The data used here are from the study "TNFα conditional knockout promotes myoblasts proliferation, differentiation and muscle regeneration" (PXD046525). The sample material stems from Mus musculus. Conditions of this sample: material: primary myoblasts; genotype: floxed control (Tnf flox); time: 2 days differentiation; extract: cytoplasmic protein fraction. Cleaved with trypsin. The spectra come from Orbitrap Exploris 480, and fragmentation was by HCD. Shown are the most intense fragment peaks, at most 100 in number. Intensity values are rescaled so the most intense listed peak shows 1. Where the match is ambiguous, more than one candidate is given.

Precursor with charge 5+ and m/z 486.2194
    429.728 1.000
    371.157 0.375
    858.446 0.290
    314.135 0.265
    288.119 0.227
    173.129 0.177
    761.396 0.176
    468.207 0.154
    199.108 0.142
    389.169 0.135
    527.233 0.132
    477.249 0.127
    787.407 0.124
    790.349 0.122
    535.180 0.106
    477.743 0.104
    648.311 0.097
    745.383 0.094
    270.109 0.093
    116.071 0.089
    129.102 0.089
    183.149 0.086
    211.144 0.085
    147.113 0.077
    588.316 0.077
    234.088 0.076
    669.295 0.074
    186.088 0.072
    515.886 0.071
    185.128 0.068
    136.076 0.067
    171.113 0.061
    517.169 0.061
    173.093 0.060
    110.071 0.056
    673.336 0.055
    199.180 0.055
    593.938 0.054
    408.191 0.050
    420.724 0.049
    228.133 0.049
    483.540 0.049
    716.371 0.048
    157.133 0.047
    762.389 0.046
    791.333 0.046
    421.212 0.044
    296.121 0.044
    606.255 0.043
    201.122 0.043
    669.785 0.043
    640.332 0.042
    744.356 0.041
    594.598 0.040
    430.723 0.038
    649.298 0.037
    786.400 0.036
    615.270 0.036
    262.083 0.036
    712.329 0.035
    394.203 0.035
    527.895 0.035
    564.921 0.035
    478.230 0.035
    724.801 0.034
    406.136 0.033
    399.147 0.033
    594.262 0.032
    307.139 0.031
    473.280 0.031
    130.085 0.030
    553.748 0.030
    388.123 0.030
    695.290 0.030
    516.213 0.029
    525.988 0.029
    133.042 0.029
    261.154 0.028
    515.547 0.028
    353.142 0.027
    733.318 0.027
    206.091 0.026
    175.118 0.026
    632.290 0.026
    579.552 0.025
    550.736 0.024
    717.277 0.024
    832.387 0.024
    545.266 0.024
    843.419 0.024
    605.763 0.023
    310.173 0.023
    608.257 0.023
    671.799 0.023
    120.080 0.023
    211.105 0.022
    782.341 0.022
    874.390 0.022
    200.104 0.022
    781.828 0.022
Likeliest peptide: C[+57.0215]TGSELSLNQC[+57.0215]AHHSSHITC[+57.0215]K, probability 0.99
Elemental formula: C96H155N33O35S3; Calculated mass: 2426.0525 Da; Error: +3.3 ppm; Explained intensity: 18%; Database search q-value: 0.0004; From protein: Lysyl oxidase homolog 3 (Loxl3, Q9Z175); Location: 493-513; Protein's organism: Mus musculus
Fragment matches:
147.113,y1
307.139,y2
408.191,y3
832.387,y7
669.295,y11^2+
733.318,y12^2+
790.349,y13^2+
527.233,y13^3+
564.921,y14^3+
593.938,y15^3+
262.083,b2
406.136,b4
535.180,b5
129.102,y1-H2O
130.085,y1-NH3
640.332,y5-H2O
724.801,y12-NH3^2+
781.828,y13-NH3^2+
388.123,b4-H2O
517.169,b5-H2O
717.277,b7-H2O
133.042,a1
234.088,a2
110.071,immonium H